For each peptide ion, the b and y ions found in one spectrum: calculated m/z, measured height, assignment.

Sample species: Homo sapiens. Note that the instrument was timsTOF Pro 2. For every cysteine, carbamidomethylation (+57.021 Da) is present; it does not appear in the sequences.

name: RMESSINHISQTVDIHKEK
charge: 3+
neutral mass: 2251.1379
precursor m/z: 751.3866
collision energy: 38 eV
M/Z & int & ion \\
404.250 & 199 & y3 \\
478.224 & 409 & b8++ \\
534.766 & 731 & b9++ \\
578.282 & 624 & b10++ \\
654.393 & 301 & y5 \\
692.836 & 575 & b12++ \\
742.370 & 532 & b13++ \\
774.910 & 1000 & y13++ \\
818.383 & 220 & b7 \\
856.425 & 419 & b15++ \\
924.955 & 538 & b16++ \\
955.441 & 452 & b8 \\
989.002 & 473 & b17++ \\
1184.627 & 280 & y10 \\
$$$$

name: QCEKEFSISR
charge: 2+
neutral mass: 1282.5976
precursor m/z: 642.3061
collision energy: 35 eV
M/Z & int & ion \\
375.235 & 1000 & y3 \\
418.139 & 607 & b3 \\
462.267 & 792 & y4 \\
609.336 & 292 & y5 \\
738.378 & 428 & y6 \\
866.473 & 315 & y7 \\
995.516 & 220 & y8 \\
1155.546 & 268 & y9 \\
$$$$

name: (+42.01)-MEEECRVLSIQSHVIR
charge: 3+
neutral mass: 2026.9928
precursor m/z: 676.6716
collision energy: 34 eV
M/Z & int & ion \\
303.101 & 371 & b2 \\
306.185 & 603 & y5++ \\
370.214 & 464 & y6++ \\
387.271 & 443 & y3 \\
426.756 & 211 & y7++ \\
432.144 & 278 & b3 \\
470.272 & 108 & y8++ \\
524.330 & 278 & y4 \\
588.755 & 402 & b9++ \\
611.362 & 624 & y5 \\
645.297 & 433 & b10++ \\
654.399 & 691 & y11++ \\
734.414 & 655 & y12++ \\
739.421 & 366 & y6 \\
798.936 & 727 & y13++ \\
852.505 & 222 & y7 \\
863.457 & 464 & y14++ \\
870.906 & 1000 & b14++ \\
877.318 & 247 & b6 \\
927.978 & 479 & y15++ \\
939.537 & 325 & y8 \\
976.386 & 552 & b7 \\
1052.621 & 247 & y9 \\
1089.470 & 227 & b8 \\
1151.690 & 361 & y10 \\
1176.502 & 294 & b9 \\
1289.586 & 124 & b10 \\
1504.677 & 217 & b12 \\
$$$$

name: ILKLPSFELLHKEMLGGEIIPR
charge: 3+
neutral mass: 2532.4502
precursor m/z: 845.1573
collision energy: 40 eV
M/Z & int & ion \\
272.172 & 173 & y2 \\
355.270 & 515 & b3 \\
468.354 & 491 & b4 \\
498.340 & 503 & y4 \\
565.407 & 208 & b5 \\
646.392 & 509 & b11++ \\
690.377 & 509 & y12++ \\
710.440 & 555 & b12++ \\
741.425 & 266 & y7 \\
799.508 & 434 & b7 \\
803.461 & 370 & y14++ \\
854.509 & 370 & y8 \\
867.982 & 1000 & y15++ \\
897.023 & 509 & b15++ \\
925.534 & 353 & b16++ \\
941.516 & 410 & y16++ \\
985.550 & 179 & y9 \\
1033.559 & 659 & y18++ \\
1041.634 & 260 & b9 \\
1090.101 & 376 & y19++ \\
1114.593 & 509 & y10 \\
1131.650 & 289 & b20++ \\
1154.148 & 353 & y20++ \\
1154.718 & 225 & b10 \\
1242.688 & 428 & y11 \\
1291.777 & 260 & b11 \\
$$$$

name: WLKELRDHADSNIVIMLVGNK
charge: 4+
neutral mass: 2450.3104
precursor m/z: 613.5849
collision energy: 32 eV
M/Z & int & ion \\
261.156 & 172 & y2 \\
318.177 & 345 & y3 \\
417.246 & 345 & y4 \\
530.330 & 351 & y5 \\
575.312 & 302 & b9++ \\
632.825 & 314 & b10++ \\
661.370 & 458 & y6 \\
670.392 & 185 & b5 \\
676.341 & 403 & b11++ \\
733.363 & 763 & b12++ \\
774.454 & 1000 & y7 \\
789.905 & 458 & b13++ \\
839.439 & 172 & b14++ \\
873.523 & 120 & y8 \\
895.981 & 283 & b15++ \\
941.520 & 92 & b7 \\
1100.650 & 31 & y10 \\
1264.643 & 135 & b10 \\
$$$$

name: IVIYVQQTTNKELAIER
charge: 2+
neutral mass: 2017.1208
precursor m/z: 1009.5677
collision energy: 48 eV
M/Z & int & ion \\
489.307 & 1000 & b4 \\
730.409 & 614 & y6 \\
844.493 & 578 & b7 \\
858.504 & 398 & y7 \\
1430.760 & 120 & y12 \\
1529.828 & 614 & y13 \\
$$$$

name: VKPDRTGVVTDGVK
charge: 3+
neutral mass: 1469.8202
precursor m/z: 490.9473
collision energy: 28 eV
M/Z & int & ion \\
303.203 & 153 & y3 \\
418.230 & 276 & y4 \\
516.296 & 208 & y10++ \\
519.277 & 160 & y5 \\
613.330 & 261 & b12++ \\
618.346 & 150 & y6 \\
622.336 & 1000 & y12++ \\
686.383 & 153 & y13++ \\
697.399 & 22 & b6 \\
853.489 & 46 & b8 \\
875.483 & 196 & y9 \\
1146.611 & 68 & y11 \\
$$$$